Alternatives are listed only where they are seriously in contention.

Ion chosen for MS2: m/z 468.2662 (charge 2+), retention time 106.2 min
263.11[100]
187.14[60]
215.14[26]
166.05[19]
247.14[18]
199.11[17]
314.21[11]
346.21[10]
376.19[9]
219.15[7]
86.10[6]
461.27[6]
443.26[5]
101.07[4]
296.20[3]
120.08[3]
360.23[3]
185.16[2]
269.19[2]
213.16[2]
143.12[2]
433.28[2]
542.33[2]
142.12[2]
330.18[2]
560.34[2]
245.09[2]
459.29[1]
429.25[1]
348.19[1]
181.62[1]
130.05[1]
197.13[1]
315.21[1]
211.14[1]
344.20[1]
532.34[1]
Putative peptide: TLVFVLPM[+15.9949], probability 99%
Modifications: oxidation on M8 | Elemental formula: C45H74N8O11S | Mass error: -2.1 ppm | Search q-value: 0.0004 | Measured neutral mass: 934.518 Da
Interpreted peaks: 166.05 = y1 +M[+15.9949]; 263.11 = y2 +P; 376.19 = y3 +L; 215.14 = b2 +TL; 314.21 = b3 +V; 461.27 = b4 +F; 560.34 = b5 +V; 199.11 = y2-CH4SO; 245.09 = y2-H2O; 197.13 = b2-H2O; 296.20 = b3-H2O; 443.26 = b4-H2O; 542.33 = b5-H2O; 187.14 = a2; 433.28 = a4; 185.16 = internal LV-CO; 211.14 = internal LP; 213.16 = internal LV; 219.15 = internal VF-CO; 247.14 = internal VF; 346.21 = internal VFV; 360.23 = internal LVF; 459.29 = internal LVFV; 86.10 = imm. L/I; 120.08 = imm. F

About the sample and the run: Biological source: Arabidopsis thaliana. Experimental condition: genotype: DCS2 overexpression (YFP tag); treatment: immunoprecipitation bait DCS2 (YFP tag). The digest was prepared with trypsin. Setup: Orbitrap Fusion, HCD.